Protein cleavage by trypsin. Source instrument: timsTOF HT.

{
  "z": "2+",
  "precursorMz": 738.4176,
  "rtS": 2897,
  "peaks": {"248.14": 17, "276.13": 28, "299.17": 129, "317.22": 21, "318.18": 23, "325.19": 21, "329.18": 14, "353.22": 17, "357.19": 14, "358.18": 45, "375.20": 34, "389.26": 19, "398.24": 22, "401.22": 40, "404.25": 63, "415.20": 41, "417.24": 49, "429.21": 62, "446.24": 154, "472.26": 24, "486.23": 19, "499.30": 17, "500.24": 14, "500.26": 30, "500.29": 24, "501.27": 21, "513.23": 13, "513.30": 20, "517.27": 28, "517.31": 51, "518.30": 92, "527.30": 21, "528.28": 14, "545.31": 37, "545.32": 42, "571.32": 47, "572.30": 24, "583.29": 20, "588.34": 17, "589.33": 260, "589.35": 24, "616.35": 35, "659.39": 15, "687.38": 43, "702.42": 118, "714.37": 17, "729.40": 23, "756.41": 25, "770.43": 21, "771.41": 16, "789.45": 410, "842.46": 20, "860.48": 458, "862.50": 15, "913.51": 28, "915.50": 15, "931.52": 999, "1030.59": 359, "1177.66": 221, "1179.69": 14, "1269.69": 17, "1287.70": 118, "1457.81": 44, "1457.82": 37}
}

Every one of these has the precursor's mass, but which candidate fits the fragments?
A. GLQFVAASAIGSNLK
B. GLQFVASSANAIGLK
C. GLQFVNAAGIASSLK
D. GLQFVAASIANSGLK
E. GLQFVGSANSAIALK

Answer: D
Series b and y, matched ions: 13 for A, 10 for B, 7 for C, 15 for D and 7 for E.

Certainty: confident, 99%
Peak identities:
y3	317.22
y4	404.25
y5	518.30
y6	589.33
y7	702.42
y8	789.45
y9	860.48
y10	931.52
y11	1030.59
y12	1177.66
b3	299.17
b4	446.24
b5	545.31
b6	616.35
b7	687.38
y5-H2O	500.29
y5-NH3	501.27
y6-H2O	571.32
y6-NH3	572.30
y10-H2O	913.51
y13-H2O	1287.70
b4-NH3	429.21
b5-H2O	527.30
b5-NH3	528.28
b8-H2O	756.41
a5	517.31
a7	659.39
precursor-H2O^2	729.40
internal QF-CO	248.14
internal QF	276.13
internal FVA	318.18
internal QFV	375.20